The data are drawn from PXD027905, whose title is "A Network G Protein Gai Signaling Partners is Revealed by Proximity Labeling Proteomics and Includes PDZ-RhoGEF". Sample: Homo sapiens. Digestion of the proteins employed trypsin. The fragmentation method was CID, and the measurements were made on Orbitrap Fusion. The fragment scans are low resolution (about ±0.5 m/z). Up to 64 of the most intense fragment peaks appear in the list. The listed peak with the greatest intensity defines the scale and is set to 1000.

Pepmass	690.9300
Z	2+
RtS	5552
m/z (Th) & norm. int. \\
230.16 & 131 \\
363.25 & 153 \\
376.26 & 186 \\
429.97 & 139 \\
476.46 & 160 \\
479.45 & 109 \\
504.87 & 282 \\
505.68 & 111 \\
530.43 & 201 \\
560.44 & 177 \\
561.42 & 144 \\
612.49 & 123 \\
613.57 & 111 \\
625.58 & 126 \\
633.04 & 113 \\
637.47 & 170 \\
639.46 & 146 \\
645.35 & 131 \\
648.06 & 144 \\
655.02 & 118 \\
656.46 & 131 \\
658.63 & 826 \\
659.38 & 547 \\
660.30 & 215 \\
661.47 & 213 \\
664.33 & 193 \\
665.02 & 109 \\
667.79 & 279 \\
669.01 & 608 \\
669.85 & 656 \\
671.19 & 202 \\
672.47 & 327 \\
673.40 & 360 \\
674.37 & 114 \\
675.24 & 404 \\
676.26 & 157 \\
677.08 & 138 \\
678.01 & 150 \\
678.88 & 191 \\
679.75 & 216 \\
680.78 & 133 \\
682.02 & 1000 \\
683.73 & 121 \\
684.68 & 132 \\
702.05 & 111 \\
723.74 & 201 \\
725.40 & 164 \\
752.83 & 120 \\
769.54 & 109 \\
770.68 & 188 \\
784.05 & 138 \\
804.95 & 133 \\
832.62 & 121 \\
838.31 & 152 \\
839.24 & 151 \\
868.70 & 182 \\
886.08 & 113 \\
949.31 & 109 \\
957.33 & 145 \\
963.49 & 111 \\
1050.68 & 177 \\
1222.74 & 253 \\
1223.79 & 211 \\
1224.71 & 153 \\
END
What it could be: {"[+229.1629]-TSGHLLLGVVR": 0.99}
Formula: C59[13C]4H110N17[15N]O16; Matched intensity: 16%; Bonds covered: 5 of 10; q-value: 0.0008; Residues whose order the peaks leave open: G3-H4, L7-R11
Ion assignments: b4+ 612.49; y6-NH3+ 639.46; y6+ 656.46; p-H2O++ 682.02; b5+ 725.40; y7+ 769.54; b6+ 838.31; y9+ 963.49; y10+ 1050.68